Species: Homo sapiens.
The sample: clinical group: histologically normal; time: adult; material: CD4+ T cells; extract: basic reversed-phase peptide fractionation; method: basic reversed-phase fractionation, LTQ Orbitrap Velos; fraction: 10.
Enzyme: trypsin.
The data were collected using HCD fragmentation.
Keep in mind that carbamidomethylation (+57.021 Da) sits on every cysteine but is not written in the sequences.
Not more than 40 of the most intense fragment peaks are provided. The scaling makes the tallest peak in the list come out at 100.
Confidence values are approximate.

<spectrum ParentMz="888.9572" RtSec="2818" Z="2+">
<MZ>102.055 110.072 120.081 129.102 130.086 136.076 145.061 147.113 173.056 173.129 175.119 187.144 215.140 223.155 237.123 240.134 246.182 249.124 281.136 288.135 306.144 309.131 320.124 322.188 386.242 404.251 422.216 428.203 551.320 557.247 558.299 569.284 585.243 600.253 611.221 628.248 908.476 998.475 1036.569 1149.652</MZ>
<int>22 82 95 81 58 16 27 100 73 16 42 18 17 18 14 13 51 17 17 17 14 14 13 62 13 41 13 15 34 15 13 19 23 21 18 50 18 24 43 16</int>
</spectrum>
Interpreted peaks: 147.113 y1 +K, 246.182 y2 +V, 404.251 y4 +GT, 551.320 y5 +F, 908.476 y8 +DEL, 1036.569 y9 +K, 1149.652 y10 +I, 173.056 b1 +(carb)-E, 320.124 b2 +F, 628.248 b6, 557.247 b10(2+), 129.102 y1-18, 130.086 y1-17, 386.242 y4-18, 145.061 a1, 600.253 a6, 288.135 FGT-18 internal, 306.144 FGT internal, 309.131 GGGH internal, 102.055 Imm-E, 110.072 Imm-H, 120.081 Imm-F
Best match: (carb)-EFGGGHIKDELFGTVK
Chance of being right: 0.99
Molecular formula: C80H121N21O25
Calculated mass: 1775.8842 Da
Error: +8.8 ppm
Source protein: Twinfilin-2 (TWF2, Q6IBS0)
Protein positions: 111-126